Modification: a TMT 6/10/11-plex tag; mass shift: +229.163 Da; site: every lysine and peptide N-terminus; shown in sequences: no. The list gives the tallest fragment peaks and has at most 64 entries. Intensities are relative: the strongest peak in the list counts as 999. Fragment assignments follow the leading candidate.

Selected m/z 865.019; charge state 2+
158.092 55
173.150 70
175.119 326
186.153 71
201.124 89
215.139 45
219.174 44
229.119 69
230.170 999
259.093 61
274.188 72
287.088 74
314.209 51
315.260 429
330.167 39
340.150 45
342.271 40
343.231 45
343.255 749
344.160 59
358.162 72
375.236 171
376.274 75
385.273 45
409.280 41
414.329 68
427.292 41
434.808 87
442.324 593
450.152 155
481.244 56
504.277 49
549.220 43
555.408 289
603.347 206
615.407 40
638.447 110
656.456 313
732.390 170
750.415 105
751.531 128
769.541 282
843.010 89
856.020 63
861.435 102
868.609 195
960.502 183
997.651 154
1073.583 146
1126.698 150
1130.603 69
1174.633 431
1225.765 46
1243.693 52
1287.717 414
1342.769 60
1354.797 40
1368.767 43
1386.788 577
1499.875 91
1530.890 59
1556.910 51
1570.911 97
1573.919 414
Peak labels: 158.092 (y1-NH3); 175.119 (y1); 201.124 (internal-TV); 215.139 (internal-IT); 229.119 (internal-VE); 230.170 (tag ion); 259.093 (internal-EE); 274.188 (y2); 314.209 (internal-VIT); 315.260 (a1); 330.167 (internal-VET); 340.150 (internal-VEE-H2O); 343.255 (b1); 358.162 (internal-VEE); 375.236 (y3); 414.329 (a2); 427.292 (internal-VITI); 442.324 (b2); 504.277 (y4); 555.408 (b3); 603.347 (y5); 638.447 (b4-H2O); 656.456 (b4); 732.390 (y6); 751.531 (b5-H2O); 769.541 (b5); 856.020 (parent-H2O^2); 861.435 (y7); 868.609 (b6); 960.502 (y8); 997.651 (b7); 1073.583 (y9); 1126.698 (b8); 1174.633 (y10); 1225.765 (b9); 1287.717 (y11); 1354.797 (b10); 1368.767 (y12-H2O); 1386.788 (y12)
Likeliest peptide: IVITIVEEVETVR
P(correct): 99%
Modified residues: only the fixed ones
Molecular formula: C75[13C]4H138N17[15N]O24
Calculated mass: 1728.0236 Da
Matched intensity: 80%
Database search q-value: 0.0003
Species: Canis lupus
Measured neutral mass: 1728.023 Da
Order not fixed by the main ion series: none

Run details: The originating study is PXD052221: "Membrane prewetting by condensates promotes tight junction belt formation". The sample comes from Canis lupus familiaris. Sample conditions: strain: MDCK-II. Protein digestion was performed with trypsin. Spectra from Orbitrap Fusion Lumos.